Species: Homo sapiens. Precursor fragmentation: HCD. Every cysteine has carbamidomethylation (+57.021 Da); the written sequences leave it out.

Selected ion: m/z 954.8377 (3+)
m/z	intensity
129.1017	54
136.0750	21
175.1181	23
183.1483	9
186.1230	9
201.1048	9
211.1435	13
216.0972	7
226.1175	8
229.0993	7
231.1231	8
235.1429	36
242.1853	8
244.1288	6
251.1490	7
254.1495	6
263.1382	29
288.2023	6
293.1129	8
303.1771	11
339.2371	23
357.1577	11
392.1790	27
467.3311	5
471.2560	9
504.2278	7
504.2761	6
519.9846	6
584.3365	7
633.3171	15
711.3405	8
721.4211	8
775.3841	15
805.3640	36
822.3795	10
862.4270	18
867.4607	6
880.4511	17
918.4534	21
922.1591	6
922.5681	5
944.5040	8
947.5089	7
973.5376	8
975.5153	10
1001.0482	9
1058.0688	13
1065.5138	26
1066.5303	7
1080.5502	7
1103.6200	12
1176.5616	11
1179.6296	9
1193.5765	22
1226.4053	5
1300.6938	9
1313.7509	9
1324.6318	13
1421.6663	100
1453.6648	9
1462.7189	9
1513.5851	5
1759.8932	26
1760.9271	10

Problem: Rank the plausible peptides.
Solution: VYELDKNLKPIKPMQFLGDEETVR, secure, 99%

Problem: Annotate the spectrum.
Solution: 136.0750 [imm. Y], 175.1181 [y1], 183.1483 [internal-PI-CO], 201.1048 [internal-PM-CO], 211.1435 [internal-PI], 229.0993 [internal-PM], 235.1429 [a2], 242.1853 [internal-LK], 244.1288 [y4-NH3++], 263.1382 [b2], 293.1129 [internal-YE], 339.2371 [internal-LKP], 357.1577 [internal-PMQ], 392.1790 [b3], 467.3311 [internal-KPIK], 471.2560 [internal-LDKN], 504.2278 [internal-PMQF], 504.2761 [y4], 633.3171 [y5], 711.3405 [y12++], 721.4211 [b12++], 775.3841 [y13++], 805.3640 [y7], 862.4270 [b7], 867.4607 [y22+++], 880.4511 [y15++], 918.4534 [y8], 944.5040 [y16++], 975.5153 [b8], 1001.0482 [y17++], 1058.0688 [b18++], 1065.5138 [y9], 1103.6200 [b9], 1176.5616 [y10-NH3], 1179.6296 [y20++], 1193.5765 [y10], 1300.6938 [y22++], 1313.7509 [b11], 1324.6318 [y11], 1421.6663 [y12], 1759.8932 [y15]